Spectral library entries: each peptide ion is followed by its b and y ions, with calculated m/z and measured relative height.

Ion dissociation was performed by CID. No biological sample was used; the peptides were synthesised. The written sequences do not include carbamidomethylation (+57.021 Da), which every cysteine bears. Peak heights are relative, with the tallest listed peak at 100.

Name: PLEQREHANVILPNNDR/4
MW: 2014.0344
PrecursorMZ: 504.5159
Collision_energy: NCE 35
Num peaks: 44
175.119 1 y1
211.144 1 b2
259.620 1 y4 2+
290.146 1 y2
297.487 1 b7 3+
308.146 71 y5 2+
340.187 1 b3
359.181 1 b9 3+
364.688 11 y6 2+
377.198 1 b6 2+
392.204 5 b10 3+
404.189 3 y3
421.558 2 y11 3+
429.898 30 b11 3+
445.728 1 b7 2+
464.572 1 y12 3+
468.245 68 b4
470.764 1 y8 2+
499.944 1 b13 3+
516.606 1 y13 3+
518.232 4 y4
527.786 1 y9 2+
538.268 1 b9 2+
587.802 27 b10 2+
602.306 1 y15 3+
614.315 1 b16 3+
615.284 65 y5
624.346 1 b5
631.834 1 y11 2+
640.001 1 y16 3+
644.344 100 b11 2+
696.355 1 y12 2+
700.886 93 b12 2+
728.369 8 y6
749.412 1 b13 2+
774.406 1 y13 2+
806.434 1 b14 2+
838.435 1 y14 2+
841.453 1 y7
863.455 1 b15 2+
890.448 1 b7
920.969 1 b16 2+
959.498 1 y16 2+
961.485 1 b8

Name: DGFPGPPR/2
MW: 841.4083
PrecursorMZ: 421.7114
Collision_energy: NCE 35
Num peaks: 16
173.056 2 b2
175.119 1 y1
262.153 43 y5 2+
272.172 1 y2
320.124 58 b3
335.687 6 y6 2+
364.198 1 y7 2+
369.224 2 y3
417.177 1 b4
426.246 1 y4
474.198 1 b5
523.299 100 y5
571.251 1 b6
668.304 1 b7
670.367 1 y6
727.389 1 y7

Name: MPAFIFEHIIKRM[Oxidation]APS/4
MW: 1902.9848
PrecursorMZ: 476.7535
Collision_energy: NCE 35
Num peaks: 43
203.103 10 y2
229.101 5 b2
273.490 1 y7 3+
274.140 1 y3
289.142 1 y5 2+
300.138 4 b3
311.185 2 y8 3+
353.189 4 y6 2+
356.871 12 y9 3+
399.885 4 y10 3+
421.175 16 y4
443.246 2 b11 3+
447.206 15 b4
448.908 32 y11 3+
466.273 10 y8 2+
486.603 21 y12 3+
487.234 21 b8 2+
495.280 7 b12 3+
534.803 25 y9 2+
535.625 45 y13 3+
543.776 3 b9 2+
544.291 3 b13 3+
559.304 97 y14 3+
560.290 58 b5
567.970 7 b14 3+
577.276 4 y5
599.324 17 y10 2+
600.318 14 b10 2+
600.321 14 b15 3+
664.365 2 b11 2+
672.858 66 y11 2+
705.371 4 y6
707.359 3 b6
729.400 56 y12 2+
742.416 1 b12 2+
802.935 100 y13 2+
818.455 4 y7
836.401 1 b7
838.453 29 y14 2+
851.452 1 b14 2+
931.539 1 y8
973.460 1 b8
1068.598 1 y9

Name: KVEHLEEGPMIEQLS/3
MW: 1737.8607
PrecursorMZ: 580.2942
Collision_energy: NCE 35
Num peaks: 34
179.110 1 b3 2+
219.134 3 y2
228.171 1 b2
247.640 1 b4 2+
304.182 1 b5 2+
347.193 2 y3
357.213 1 b3
368.703 3 b6 2+
433.224 3 b7 2+
461.735 3 b8 2+
476.235 6 y4
494.272 2 b4
510.261 3 b9 2+
575.782 1 b10 2+
589.319 1 y5
607.356 2 b5
632.324 19 b11 2+
696.845 14 b12 2+
720.360 2 y6
736.399 1 b6
756.356 1 y13 2+
760.874 100 b13 2+
805.890 3 y14 2+
817.412 48 y7
817.416 48 b14 2+
865.441 1 b7
874.434 1 y8
922.463 2 b8
1003.477 1 y9
1019.516 1 b9
1132.519 1 y10
1150.556 1 b10
1263.640 1 b11
1392.683 1 b12

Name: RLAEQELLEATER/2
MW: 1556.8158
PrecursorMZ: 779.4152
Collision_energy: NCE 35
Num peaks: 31
270.192 2 b2
304.162 3 y2
341.230 4 b3
364.190 2 b6 2+
405.209 3 y3
416.232 1 y7 2+
420.732 3 b7 2+
470.272 31 b4
476.246 69 y4
477.274 12 b8 2+
541.796 3 b9 2+
577.314 2 b10 2+
598.331 6 b5
605.289 11 y5
609.304 1 y10 2+
627.838 2 b11 2+
701.365 5 y12 2+
718.373 14 y6
727.373 36 b6
831.457 31 y7
840.457 21 b7
953.541 29 b8
960.500 7 y8
1082.584 100 b9
1088.558 42 y9
1153.621 21 b10
1217.601 6 y10
1254.669 9 b11
1288.638 13 y11
1383.711 49 b12
1401.722 24 y12

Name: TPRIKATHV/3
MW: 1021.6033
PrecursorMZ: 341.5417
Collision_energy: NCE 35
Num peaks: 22
118.086 7 y1
178.108 1 b3 2+
199.108 1 b2
214.119 3 y4 2+
234.650 1 b4 2+
255.145 2 y2
298.698 10 b5 2+
334.216 2 b6 2+
334.708 2 y6 2+
355.209 1 b3
356.193 3 y3
384.740 1 b7 2+
412.759 6 y7 2+
427.230 17 y4
453.269 100 b8 2+
461.285 41 y8 2+
468.293 3 b4
555.325 1 y5
596.388 1 b5
667.425 1 b6
668.409 1 y6
768.473 1 b7

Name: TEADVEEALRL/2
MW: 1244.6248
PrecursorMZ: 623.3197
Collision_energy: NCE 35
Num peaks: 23
231.098 10 b2
288.203 15 y2
301.187 1 y5 2+
302.135 4 b3
401.287 7 y3
415.243 1 y7 2+
417.162 4 b4
472.324 9 y4
508.275 3 y9 2+
516.230 9 b5
557.772 100 b10 2+
572.796 2 y10 2+
601.367 13 y5
645.273 4 b6
730.409 24 y6
774.315 3 b7
829.478 7 y7
845.352 3 b8
944.505 7 y8
958.436 9 b9
1015.542 25 y9
1114.537 2 b10
1144.584 1 y10

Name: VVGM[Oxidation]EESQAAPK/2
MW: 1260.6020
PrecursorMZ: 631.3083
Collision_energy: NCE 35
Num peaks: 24
199.144 8 b2
244.166 53 y2
256.166 5 b3
301.169 2 y6 2+
315.203 21 y3
386.240 12 y4
403.201 9 b4
430.211 2 y8 2+
503.729 10 y9 2+
514.298 15 y5
532.240 73 y10 2+
532.244 73 b5
601.330 30 y6
661.286 7 b6
730.373 31 y7
748.318 3 b7
859.416 47 y8
876.377 12 b8
947.414 23 b9
1006.451 6 y9
1018.451 73 b10
1063.472 100 y10
1115.504 5 b11
1162.541 1 y11

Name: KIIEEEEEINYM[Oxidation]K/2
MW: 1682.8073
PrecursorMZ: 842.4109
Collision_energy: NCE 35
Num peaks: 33
242.186 2 b2
294.148 14 y2
355.270 14 b3
407.194 1 y6 2+
436.224 1 b7 2+
457.212 25 y3
471.715 1 y7 2+
484.313 18 b4
536.237 2 y8 2+
557.287 2 b9 2+
571.254 69 y4
600.758 1 y9 2+
613.356 23 b5
614.309 8 b10 2+
665.279 2 y10 2+
684.339 39 y5
695.840 10 b11 2+
742.398 27 b6
769.358 4 b12 2+
778.363 10 y12 2+
813.381 40 y6
871.441 32 b7
942.424 46 y7
1000.483 55 b8
1071.466 58 y8
1113.567 100 b9
1200.509 71 y9
1227.610 46 b10
1329.552 73 y10
1390.674 41 b11
1442.635 93 y11
1537.709 18 b12
1555.720 37 y12

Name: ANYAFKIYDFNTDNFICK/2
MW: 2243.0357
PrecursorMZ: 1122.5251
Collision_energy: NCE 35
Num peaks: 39
349.151 4 b3
420.188 11 b4
420.228 11 y3
567.256 18 b5
567.296 18 y4
674.322 1 b11 2+
681.339 32 y5
695.351 10 b6
718.811 2 y11 2+
775.353 1 y12 2+
782.359 1 b13 2+
796.366 9 y6
808.435 65 b7
839.381 7 b14 2+
839.401 7 y13 2+
897.413 15 y7
912.915 8 b15 2+
912.935 8 y14 2+
948.453 14 y15 2+
969.457 5 b16 2+
971.499 26 b8
1011.456 24 y8
1029.985 16 y16 2+
1049.472 13 b17 2+
1086.526 80 b9
1158.525 75 y9
1233.594 18 b10
1273.552 45 y10
1347.637 11 b11
1436.615 100 y11
1448.684 6 b12
1549.699 55 y12
1563.711 32 b13
1677.754 28 b14
1677.794 28 y13
1824.823 15 b15
1824.863 15 y14
1895.900 3 y15
1937.907 16 b16

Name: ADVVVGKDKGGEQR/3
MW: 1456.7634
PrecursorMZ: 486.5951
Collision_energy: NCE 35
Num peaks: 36
152.092 1 y2 2+
175.119 4 y1
187.071 16 b2
216.614 1 y3 2+
245.124 1 y4 2+
273.635 4 y5 2+
286.140 89 b3
303.178 66 y2
337.683 16 y6 2+
385.208 59 b4
432.220 4 y3
456.761 10 b9 2+
459.244 17 y8 2+
485.272 1 b10 2+
487.754 9 y9 2+
489.242 5 y4
513.783 1 b11 2+
541.298 2 b6
546.263 86 y5
578.304 46 b12 2+
586.823 4 y11 2+
636.357 100 y12 2+
642.333 2 b13 2+
669.393 1 b7
674.358 25 y6
693.870 42 y13 2+
784.420 8 b8
789.385 21 y7
912.515 4 b9
917.480 1 y8
969.536 2 b10
974.501 2 y9
1026.558 1 b11
1073.570 1 y10
1155.600 1 b12
1172.638 1 y11

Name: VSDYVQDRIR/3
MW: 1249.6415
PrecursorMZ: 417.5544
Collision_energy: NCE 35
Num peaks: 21
175.119 1 y1
187.108 8 b2
222.656 1 y3 2+
280.169 1 y4 2+
288.203 1 y2
302.135 1 b3
344.198 2 y5 2+
393.733 5 y6 2+
444.304 1 y3
465.198 1 b4
475.264 16 y7 2+
482.230 1 b8 2+
532.778 100 y8 2+
559.331 1 y4
564.266 1 b5
576.294 100 y9 2+
687.390 1 y5
692.325 1 b6
786.458 1 y6
807.352 1 b7
963.453 1 b8